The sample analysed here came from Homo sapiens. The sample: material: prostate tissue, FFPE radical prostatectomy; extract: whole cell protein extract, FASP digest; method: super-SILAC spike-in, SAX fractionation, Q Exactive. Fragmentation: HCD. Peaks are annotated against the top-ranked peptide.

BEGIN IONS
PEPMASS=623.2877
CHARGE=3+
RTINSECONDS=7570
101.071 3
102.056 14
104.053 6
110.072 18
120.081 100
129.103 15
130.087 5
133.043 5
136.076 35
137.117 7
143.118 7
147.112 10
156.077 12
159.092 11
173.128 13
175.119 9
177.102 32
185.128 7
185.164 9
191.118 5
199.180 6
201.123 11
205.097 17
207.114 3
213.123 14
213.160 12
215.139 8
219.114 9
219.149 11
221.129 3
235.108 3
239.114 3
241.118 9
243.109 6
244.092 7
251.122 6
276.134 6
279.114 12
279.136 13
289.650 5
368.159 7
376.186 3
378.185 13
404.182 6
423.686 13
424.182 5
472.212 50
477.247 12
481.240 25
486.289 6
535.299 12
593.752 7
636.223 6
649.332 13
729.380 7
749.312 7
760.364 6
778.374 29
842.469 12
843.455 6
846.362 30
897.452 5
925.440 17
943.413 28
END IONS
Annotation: 120.081 Imm-F | 472.212 y8^2 | 136.076 Imm-Y | 846.362 y7 | 778.374 b7 | 943.413 y8 | 481.240 b4 | 110.072 Imm-H | 925.440 b8 | 102.056 Imm-E | 649.332 b6 | 423.686 y7^2 | 156.077 y1 | 749.312 y6 | 368.159 b3 | 243.109 y2 | 636.223 y5 | 760.364 b7-18 | 289.650 b5^2 | 897.452 a8 | 239.114 b2
Candidates, best first:
  HTEIPAEFPPLDDYSH (0.99)
Explained intensity: 53%
Protein match: Mothers against decapentaplegic homolog 3 (SMAD3, P84022)
Position in protein: 143-158
Taxon: Homo sapiens
Precursor neutral mass: 1866.841 Da
Order taken from the database: H1-T2, D12-Y14